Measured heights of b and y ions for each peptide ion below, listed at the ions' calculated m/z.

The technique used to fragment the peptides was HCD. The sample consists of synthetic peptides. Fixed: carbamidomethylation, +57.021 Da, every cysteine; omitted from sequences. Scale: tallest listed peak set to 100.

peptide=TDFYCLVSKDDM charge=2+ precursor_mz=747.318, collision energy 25
150.06 = 25% y1
217.08 = 41% b2
265.09 = 20% y2
364.15 = 63% b3
380.11 = 6% y3
484.21 = 4% y8^2+
508.21 = 25% y4
527.21 = 15% b4
557.77 = 2% b9^2+
565.75 = 6% y9^2+
595.24 = 100% y5
615.28 = 8% b10^2+
639.28 = 11% y10^2+
672.79 = 32% b11^2+
687.24 = 11% b5
694.31 = 55% y6
800.33 = 21% b6
807.39 = 40% y7
899.40 = 12% b7
967.42 = 66% y8
986.43 = 5% b8
1114.52 = 2% b9
1130.49 = 33% y9
1229.55 = 14% b10
1277.55 = 15% y10
1344.58 = 17% b11
1392.58 = 2% y11

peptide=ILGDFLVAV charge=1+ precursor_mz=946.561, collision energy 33
118.09 = 1% y1
189.12 = 5% y2
227.18 = 29% b2
284.20 = 15% b3
288.19 = 2% y3
399.22 = 41% b4
546.29 = 100% b5
659.38 = 20% b6
758.44 = 3% b7
829.48 = 2% b8

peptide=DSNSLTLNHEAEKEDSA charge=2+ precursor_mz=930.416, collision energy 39
177.09 = 42% y2
203.07 = 86% b2
317.11 = 49% b3
404.14 = 100% b4
517.23 = 8% b5
549.25 = 52% y5
618.27 = 10% b6
678.29 = 24% y6
749.33 = 22% y7
878.37 = 13% y8
982.46 = 10% b9
1015.43 = 21% y9
1111.50 = 19% b10
1311.58 = 11% b12

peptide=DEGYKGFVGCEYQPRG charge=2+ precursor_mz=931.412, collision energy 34
245.08 = 33% b2
302.10 = 83% b3
329.19 = 31% y3
457.25 = 9% y4
465.16 = 8% b4
593.26 = 3% b5
620.32 = 20% y5
650.28 = 11% b6
699.34 = 39% y12^2+
749.36 = 9% y6
780.87 = 4% y13^2+
797.35 = 10% b7
809.38 = 12% y14^2+
873.90 = 5% y15^2+
896.41 = 4% b8
909.39 = 16% y7
966.41 = 84% y8
1065.48 = 40% y9
1212.55 = 19% y10
1269.57 = 100% y11
1397.66 = 13% y12

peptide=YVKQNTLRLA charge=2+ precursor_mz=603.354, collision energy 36
203.14 = 1% y2
263.14 = 7% b2
359.24 = 7% y3
391.23 = 1% b3
472.29 = 30% y8^2+
502.29 = 3% b8^2+
519.29 = 6% b4
521.82 = 4% y9^2+
573.37 = 15% y5
687.41 = 59% y6
815.47 = 100% y7
943.57 = 76% y8
1042.64 = 5% y9

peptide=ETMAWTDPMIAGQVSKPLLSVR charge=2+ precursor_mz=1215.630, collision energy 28
175.12 = 11% y1
362.14 = 8% b3
433.18 = 17% b4
684.42 = 41% y13^2+
684.44 = 41% y6
798.47 = 100% y15^2+
835.33 = 9% b7
855.98 = 14% y16^2+
899.57 = 17% y8
998.64 = 11% y9
999.55 = 27% y18^2+
1126.69 = 8% y10
1176.51 = 12% b10
1254.75 = 33% y12
1367.84 = 15% y13
1595.93 = 73% y15
1710.96 = 18% y16
1812.00 = 16% y17

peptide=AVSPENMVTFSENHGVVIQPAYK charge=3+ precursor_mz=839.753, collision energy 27
147.11 = 4% y1
171.11 = 62% b2
258.14 = 33% b3
310.18 = 12% y2
355.20 = 2% b4
478.27 = 57% y4
484.24 = 3% b5
556.32 = 7% y10^2+
598.28 = 3% b6
606.32 = 13% y5
613.34 = 9% y11^2+
677.86 = 4% y12^2+
719.41 = 11% y6
721.38 = 17% y13^2+
729.32 = 6% b7
794.91 = 31% y14^2+
818.48 = 21% y7
828.39 = 8% b8
845.43 = 100% y15^2+
894.97 = 93% y16^2+
917.55 = 8% y8
960.49 = 41% y17^2+
974.57 = 25% y9
1017.51 = 66% y18^2+
1082.03 = 37% y19^2+
1104.54 = 2% b21^2+
1111.63 = 7% y10
1130.56 = 84% y20^2+
1174.07 = 67% y21^2+
1225.67 = 3% y11
1354.71 = 4% y12
1441.74 = 6% y13
1588.81 = 4% y14
1689.86 = 5% y15
1788.93 = 2% y16

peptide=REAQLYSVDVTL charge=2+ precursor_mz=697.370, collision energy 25
132.10 = 6% y1
233.15 = 93% y2
286.15 = 1% b2
332.22 = 5% y3
357.19 = 2% b3
381.20 = 3% b6^2+
424.72 = 10% b7^2+
447.24 = 4% y4
474.25 = 4% b8^2+
485.25 = 9% b4
531.76 = 57% b9^2+
546.31 = 1% y5
581.30 = 21% b10^2+
598.33 = 27% b5
631.82 = 74% b11^2+
633.35 = 5% y6
761.39 = 50% b6
796.41 = 2% y7
848.43 = 18% b7
947.49 = 39% b8
1062.52 = 100% b9
1161.59 = 100% b10
1262.64 = 6% b11